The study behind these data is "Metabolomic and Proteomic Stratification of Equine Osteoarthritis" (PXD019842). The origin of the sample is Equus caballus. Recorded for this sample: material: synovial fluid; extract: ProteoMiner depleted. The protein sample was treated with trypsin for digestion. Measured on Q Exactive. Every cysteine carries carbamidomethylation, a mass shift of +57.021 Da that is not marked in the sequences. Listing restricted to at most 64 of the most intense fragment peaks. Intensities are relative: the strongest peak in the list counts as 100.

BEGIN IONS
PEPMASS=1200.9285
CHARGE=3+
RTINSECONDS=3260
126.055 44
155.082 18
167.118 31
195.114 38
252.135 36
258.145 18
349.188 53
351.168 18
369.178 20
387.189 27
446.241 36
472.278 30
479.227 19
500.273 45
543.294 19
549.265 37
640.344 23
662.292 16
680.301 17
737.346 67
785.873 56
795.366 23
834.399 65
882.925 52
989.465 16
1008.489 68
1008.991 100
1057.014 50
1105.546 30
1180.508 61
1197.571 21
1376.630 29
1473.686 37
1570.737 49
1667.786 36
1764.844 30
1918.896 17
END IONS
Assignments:
  155.082 int GP
  167.118 int PP-CO
  195.114 int PP
  252.135 int GPP
  258.145 int LSG
  349.188 int GPPP
  369.178 b_4-H2O
  387.189 b_4
  446.241 int PPPPG
  472.278 a_5
  500.273 b_5
  543.294 int PPPPPG
  549.265 y_5
  680.301 y_14-NH3²⁺
  737.346 y_15²⁺
  785.873 y_16²⁺
  834.399 y_17²⁺
  882.925 y_18²⁺
  1008.489 y_21²⁺
  1008.991 y_21²⁺ M+1
  1057.014 y_22²⁺
  1105.546 y_23²⁺
  1180.508 y_12
  1197.571 b_14
  1376.630 y_14
  1473.686 y_15
  1570.737 y_16
  1667.786 y_17
  1764.844 y_18
Proposed sequence: ELSGLPSGPSAGSGPPPPPPGPPPPPVPTSSGSDESASR, probability 0.90
Elemental formula: C156H242N42O56
Theoretical neutral mass: 3599.7380 Da
Bonds covered: 13 of 38
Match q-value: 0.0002